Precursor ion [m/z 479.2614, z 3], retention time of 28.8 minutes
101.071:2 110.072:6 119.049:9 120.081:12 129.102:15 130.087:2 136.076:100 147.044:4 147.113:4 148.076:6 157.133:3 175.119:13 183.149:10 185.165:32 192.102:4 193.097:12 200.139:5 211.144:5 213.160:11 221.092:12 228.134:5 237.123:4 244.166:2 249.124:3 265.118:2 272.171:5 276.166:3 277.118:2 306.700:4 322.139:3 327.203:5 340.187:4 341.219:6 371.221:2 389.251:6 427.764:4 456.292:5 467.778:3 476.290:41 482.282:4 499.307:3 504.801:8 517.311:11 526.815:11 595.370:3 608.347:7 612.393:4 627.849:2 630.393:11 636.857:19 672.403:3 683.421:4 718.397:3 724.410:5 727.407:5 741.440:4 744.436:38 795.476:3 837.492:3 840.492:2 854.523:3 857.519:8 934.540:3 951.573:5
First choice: YGYTPLEIARPR
Match confidence: confident
Not ruled out: none close
Mods: none
Chemical formula: C66H102N18O18
Calculated monoisotopic mass: 1434.7619 Da
Mass error: +0.3 ppm
Bonds covered: 10 of 11
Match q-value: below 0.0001
Source protein: Integrin linked protein kinase (EmuJ_000954100, A0A068YEV4)
Residues: 133-144
Organism: Echinococcus multilocularis
Measured neutral mass: 1434.762 Da
Explained peaks:
  136.076 imm Y
  175.119 y1
  183.149 int(PL-CO)
  193.097 a2
  211.144 int(PL)
  221.092 b2
  237.123 int(YT-CO)
  265.118 int(YT)
  272.171 y2
  306.700 y5²⁺
  322.139 int(GYT)
  340.187 int(PLE)
  371.221 y6²⁺
  427.764 y7²⁺
  467.778 y8-NH3²⁺
  476.290 y8²⁺
  482.282 y4-NH3
  499.307 y4
  526.815 y9²⁺
  595.370 y5-NH3
  608.347 y10²⁺
  612.393 y5
  627.849 y11-H2O²⁺
  636.857 y11²⁺
  724.410 y6-NH3
  741.440 y6
  837.492 y7-NH3
  854.523 y7
  934.540 y8-NH3
  951.573 y8
Further peaks fit a co-eluting peptide: VLNLQLTR, 2+, precursor 478.80. Ions: b2 213.160, y2 276.166, b3 327.203, y3 389.251, y4 517.311, y5 630.393, y6 744.436, y7 857.519

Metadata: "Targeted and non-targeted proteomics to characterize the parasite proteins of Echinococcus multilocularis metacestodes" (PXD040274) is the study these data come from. The material is from Echinococcus multilocularis. The digestion used trypsin. Fragmentation: HCD.